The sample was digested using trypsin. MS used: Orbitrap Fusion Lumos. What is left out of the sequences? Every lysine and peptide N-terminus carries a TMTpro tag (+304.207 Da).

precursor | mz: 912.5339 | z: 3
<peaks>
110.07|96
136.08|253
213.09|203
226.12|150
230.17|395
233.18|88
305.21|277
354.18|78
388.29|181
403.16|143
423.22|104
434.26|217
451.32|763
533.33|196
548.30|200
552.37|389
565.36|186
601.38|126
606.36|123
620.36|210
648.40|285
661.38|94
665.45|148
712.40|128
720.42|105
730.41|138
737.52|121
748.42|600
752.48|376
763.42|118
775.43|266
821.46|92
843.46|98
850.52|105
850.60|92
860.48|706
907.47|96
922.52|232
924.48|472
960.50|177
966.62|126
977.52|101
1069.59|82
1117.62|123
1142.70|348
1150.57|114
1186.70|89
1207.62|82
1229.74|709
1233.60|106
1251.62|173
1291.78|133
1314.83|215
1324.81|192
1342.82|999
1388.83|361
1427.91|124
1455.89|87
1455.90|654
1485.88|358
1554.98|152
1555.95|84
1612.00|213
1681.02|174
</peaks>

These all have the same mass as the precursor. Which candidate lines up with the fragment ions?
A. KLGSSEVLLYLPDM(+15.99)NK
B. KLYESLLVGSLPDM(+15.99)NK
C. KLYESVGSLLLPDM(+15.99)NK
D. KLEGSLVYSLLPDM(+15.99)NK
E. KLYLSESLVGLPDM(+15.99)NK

B, i.e. KLYESLLVGSLPDM(+15.99)NK.

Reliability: very strong, 99%
What each peak is:
- Imm-Y, 136.08
- intact tag, 305.21
- y1, 451.32
- y2, 565.36
- b5-H2O(2+), 606.36
- y3-CH4SO, 648.40
- y3, 712.40
- b1, 737.52
- y4-CH4SO, 763.42
- b2, 850.60
- y5-CH4SO, 860.48
- y5, 924.48
- y8-CH4SO, 1117.62
- b4, 1142.70
- b5, 1229.74
- a6, 1314.83
- b6-H2O, 1324.81
- b6, 1342.82
- a7, 1427.91
- b7, 1455.90
- b8, 1554.98
- b9, 1612.00
- b10-H2O, 1681.02